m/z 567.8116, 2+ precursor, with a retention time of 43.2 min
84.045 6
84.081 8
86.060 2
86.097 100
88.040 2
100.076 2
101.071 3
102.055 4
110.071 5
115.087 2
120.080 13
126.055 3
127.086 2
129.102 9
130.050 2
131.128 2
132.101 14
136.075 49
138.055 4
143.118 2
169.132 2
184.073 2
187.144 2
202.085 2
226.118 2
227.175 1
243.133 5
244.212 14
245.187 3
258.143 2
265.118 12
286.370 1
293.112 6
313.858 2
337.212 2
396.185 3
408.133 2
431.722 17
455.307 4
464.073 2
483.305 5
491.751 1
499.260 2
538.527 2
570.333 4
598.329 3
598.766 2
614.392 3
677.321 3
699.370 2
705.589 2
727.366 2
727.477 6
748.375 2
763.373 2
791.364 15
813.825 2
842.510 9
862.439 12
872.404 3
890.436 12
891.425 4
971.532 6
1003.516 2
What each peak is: 132.101: y1 | 245.187: y2 | 614.392: y5 | 727.477: y6 | 842.510: y7 | 971.532: y8 | 293.112: b2 | 408.133: b3 | 677.321: b5 | 791.364: b6 | 396.185: b6(2+) | 890.436: b7 | 1003.516: b8 | 227.175: y2-H2O | 265.118: a2 | 763.373: a6 | 862.439: a7 | 483.305: internal IRNV | 499.260: internal DIRN | 84.045: imm. E-H2O | 86.097: imm. L/I | 88.040: imm. D | 102.055: imm. E | 136.075: imm. Y
Best hit: YEDIRNVIL, probability 0.99
Molecular formula: C51H83N13O16; Monoisotopic mass: 1133.6081 Da; Matched intensity: 66%; Bond coverage: 8 of 8; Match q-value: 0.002; Protein match: Protein diaphanous homolog 2 (DIAPH2, O60879); Protein positions: 728-736; Organism: Homo sapiens; Observed mass: 1133.609 Da; Stretches of unproven order: none

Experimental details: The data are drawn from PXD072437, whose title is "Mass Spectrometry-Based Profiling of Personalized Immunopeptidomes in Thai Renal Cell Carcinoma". Taxonomy: Homo sapiens. Protease treatment was omitted before the peptides were measured. MS used: Q Exactive HF.